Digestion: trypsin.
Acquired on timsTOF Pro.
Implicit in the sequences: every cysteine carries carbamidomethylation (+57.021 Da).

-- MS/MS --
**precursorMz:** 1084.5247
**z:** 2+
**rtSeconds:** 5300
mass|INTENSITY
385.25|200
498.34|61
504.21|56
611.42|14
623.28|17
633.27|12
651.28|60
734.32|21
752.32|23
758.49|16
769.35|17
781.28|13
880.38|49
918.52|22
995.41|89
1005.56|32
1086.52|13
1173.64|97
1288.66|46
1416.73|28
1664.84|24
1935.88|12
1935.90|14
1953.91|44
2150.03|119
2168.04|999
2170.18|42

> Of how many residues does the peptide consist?
Residue count: 18.

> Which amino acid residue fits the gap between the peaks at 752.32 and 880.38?
They sit 128.06 apart, and that matches glutamine (Q) (residue mass 128.06).

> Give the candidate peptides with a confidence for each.
LTCEFTQDPASCFLLPLR
P(correct): 0.99

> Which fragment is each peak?
y3 = 385.25; y4 = 498.34; b4 = 504.21; y5 = 611.42; a5 = 623.28; b5-H2O = 633.27; b5 = 651.28; b6-H2O = 734.32; b6 = 752.32; y6 = 758.49; b7 = 880.38; y7 = 918.52; b8 = 995.41; y8 = 1005.56; y10 = 1173.64; y11 = 1288.66; y12 = 1416.73; y14 = 1664.84; y16-H2O = 1935.90; y16 = 1953.91; prec = 2168.04

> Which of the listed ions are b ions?
b4, b5, b6, b7 and b8.

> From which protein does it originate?
Fibulin 1 (LOC116039765, A0A8D0AWV0, Sander lucioperca), residues 448 to 465.

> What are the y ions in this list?
y3, y4, y5, y6, y7, y8, y10, y11, y12, y14 and y16.

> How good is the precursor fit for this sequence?
The m/z should be 1084.5294 in theory, so the error is -4.3 ppm.